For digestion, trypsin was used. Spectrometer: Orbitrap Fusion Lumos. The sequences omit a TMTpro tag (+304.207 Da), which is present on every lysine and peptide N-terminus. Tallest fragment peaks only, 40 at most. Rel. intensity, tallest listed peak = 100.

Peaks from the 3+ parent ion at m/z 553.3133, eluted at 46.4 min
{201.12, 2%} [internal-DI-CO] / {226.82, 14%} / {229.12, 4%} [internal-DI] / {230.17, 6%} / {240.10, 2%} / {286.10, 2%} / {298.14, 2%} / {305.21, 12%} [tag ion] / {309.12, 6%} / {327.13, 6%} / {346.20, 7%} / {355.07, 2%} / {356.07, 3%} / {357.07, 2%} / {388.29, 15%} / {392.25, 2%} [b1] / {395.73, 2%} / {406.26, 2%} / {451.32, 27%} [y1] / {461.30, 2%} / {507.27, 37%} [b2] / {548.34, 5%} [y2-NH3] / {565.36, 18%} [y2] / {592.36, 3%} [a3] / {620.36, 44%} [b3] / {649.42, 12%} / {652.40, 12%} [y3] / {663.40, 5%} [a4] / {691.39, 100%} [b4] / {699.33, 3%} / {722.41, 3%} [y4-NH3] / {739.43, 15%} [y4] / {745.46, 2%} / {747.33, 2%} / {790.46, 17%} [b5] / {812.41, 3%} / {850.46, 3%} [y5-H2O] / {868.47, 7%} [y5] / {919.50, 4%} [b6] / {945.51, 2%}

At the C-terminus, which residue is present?
K, lysine.

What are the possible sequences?
1. SDIAVESSNK 99%

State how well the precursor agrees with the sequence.
The computed m/z is 553.3133; the error is therefore +0.1 ppm.

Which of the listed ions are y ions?
y1, y2, y3, y4 and y5.